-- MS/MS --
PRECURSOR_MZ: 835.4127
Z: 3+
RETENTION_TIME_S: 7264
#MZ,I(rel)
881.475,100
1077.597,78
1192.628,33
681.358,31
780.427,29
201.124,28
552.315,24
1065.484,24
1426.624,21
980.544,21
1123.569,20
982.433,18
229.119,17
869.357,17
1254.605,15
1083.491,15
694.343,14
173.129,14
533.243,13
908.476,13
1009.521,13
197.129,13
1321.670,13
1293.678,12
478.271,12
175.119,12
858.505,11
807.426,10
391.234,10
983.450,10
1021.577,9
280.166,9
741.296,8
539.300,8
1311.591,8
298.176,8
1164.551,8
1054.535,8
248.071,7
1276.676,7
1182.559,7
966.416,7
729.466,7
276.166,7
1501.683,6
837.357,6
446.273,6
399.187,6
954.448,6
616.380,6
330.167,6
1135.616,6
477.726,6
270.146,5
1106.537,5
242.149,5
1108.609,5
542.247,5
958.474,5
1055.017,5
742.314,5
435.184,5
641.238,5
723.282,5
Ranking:
  VEC[+57.0215]QSHKLTVEDPVTVEYITR at M+1: 0.45
  VEC[+57.0215]Q[+0.9840]SHKLTVEDPVTVEYITR: 0.45
Protein: Proteasome subunit alpha-type 8 (PSMA8, Q8TAA3) | Position in protein: 97-117 | Observed mass: 2503.216 Da (M+1 peak)
Marked peaks under the best match: 175.119 [y1 +R], 276.166 [y2 +T], 552.315 [y4 +YI], 681.358 [y5 +E], 780.427 [y6 +V], 881.475 [y7 +T], 980.544 [y8 +V], 1077.597 [y9 +P], 539.300 [y9^2], 1192.628 [y10 +D], 1321.670 [y11 +E], 229.119 [b2 +VE], 741.296 [b6], 201.124 [a2], 197.129 [PV internal], 280.166 [PVT-H2O internal], 298.176 [PVT internal], 330.167 [TVE internal]

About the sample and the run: The material is from Homo sapiens. Recorded for this sample: material: colon mucosa biopsy; clinical group: rheumatoid arthritis, gastrointestinal healthy; method: label-free LC-MS/MS, Q Exactive Plus, positive DDA. Proteolysis was carried out with trypsin. Tandem mass spectra were obtained by HCD.